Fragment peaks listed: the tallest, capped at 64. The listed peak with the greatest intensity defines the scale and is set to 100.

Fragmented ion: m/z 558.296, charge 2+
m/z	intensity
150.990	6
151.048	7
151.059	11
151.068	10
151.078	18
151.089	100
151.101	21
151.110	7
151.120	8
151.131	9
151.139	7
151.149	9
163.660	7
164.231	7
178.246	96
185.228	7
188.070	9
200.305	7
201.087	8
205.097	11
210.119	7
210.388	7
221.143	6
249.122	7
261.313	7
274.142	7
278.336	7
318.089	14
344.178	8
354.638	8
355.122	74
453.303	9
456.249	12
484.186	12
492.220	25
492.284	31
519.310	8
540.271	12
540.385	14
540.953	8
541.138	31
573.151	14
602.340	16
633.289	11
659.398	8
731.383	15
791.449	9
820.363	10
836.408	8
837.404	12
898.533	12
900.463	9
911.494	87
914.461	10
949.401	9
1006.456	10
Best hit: AELAEGALRW
ID confidence: 0.90
Other contenders: none found
Intensity explained: 16%
Bonds covered: 4 of 9
Source protein: AP-4 complex subunit mu-1 (AP4M1, O00189)
Protein positions: 354-363
Taxon: Homo sapiens
Neutral mass: 1114.577 Da
Assignments:
b(2) 201.087
y(1) 205.097
b(9)²⁺ 456.249
y(5) 602.340
y(6) 731.383
b(9) 911.494

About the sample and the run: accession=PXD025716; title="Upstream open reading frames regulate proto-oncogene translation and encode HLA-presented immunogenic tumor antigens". The sample analysed here came from Homo sapiens. Experimental condition: material: CD34-enriched hematopoietic progenitor cells from mobilized blood; clinical group: benign (no hematological malignancy); extract: HLA class I peptides (W6/32 immunoaffinity); method: nano-LC-MS/MS, Orbitrap Fusion Lumos, CID, positive. Take into account that no protease digestion was applied to these peptides. Fragmentation type: CID.